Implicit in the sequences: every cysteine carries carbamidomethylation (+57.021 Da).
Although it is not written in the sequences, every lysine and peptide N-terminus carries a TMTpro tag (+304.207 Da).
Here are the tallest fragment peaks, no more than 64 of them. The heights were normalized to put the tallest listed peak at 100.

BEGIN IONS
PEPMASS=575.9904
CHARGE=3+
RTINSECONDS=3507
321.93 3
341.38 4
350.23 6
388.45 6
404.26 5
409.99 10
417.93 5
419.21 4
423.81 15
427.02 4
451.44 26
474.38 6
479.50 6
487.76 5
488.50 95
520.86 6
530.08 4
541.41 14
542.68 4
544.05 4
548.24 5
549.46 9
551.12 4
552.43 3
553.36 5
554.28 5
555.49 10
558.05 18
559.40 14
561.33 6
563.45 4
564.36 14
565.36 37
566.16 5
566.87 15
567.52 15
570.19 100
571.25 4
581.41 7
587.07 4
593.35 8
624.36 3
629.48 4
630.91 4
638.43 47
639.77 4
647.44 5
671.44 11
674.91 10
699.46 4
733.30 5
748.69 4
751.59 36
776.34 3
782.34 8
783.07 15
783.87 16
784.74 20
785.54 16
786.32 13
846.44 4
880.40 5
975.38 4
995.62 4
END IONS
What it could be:
- VHTGFEWNK (prob. 0.99)
Chemical formula: C68[13C]14H122N16[15N]4O20
Calculated monoisotopic mass: 1724.9495 Da
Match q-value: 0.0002
Measured neutral mass: 1724.949 Da
Residues whose order the peaks leave open: T3-G4
Marked peaks:
404.26  b1
423.81  b5++
451.44  y1
488.50  b6++
541.41  b2
565.36  y2
570.19  p-H2O+++
581.41  b7++
593.35  y7++
638.43  b8++
699.46  b4
751.59  y3
846.44  b5

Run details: Species sampled: Homo sapiens. Urea lysis, reduction/alkylation, LysC/trypsin digestion, TMTpro 16-plex labelling, high-pH RP fractionation (24 proteome fractions; Fe-NTA then TiO2 phosphoenrichment), nanoLC C18 120 min on Orbitrap Fusion Lumos, SPS-MS3 for proteome, HCD MS2 for phosphoproteome. Conditions of this sample: material: cultured cells; health: pancreatic ductal adenocarcinoma (KRAS mutant); extract: total peptides (global proteome); multiplexed conditions: SCH772984 1 uM vs vehicle (DMSO), 1 h and 24 h; fraction: 16. Digested with trypsin. The measurements used Orbitrap Fusion Lumos as the mass spectrometer and CID for fragmentation. Fragment m/z values are accurate only to about 0.5.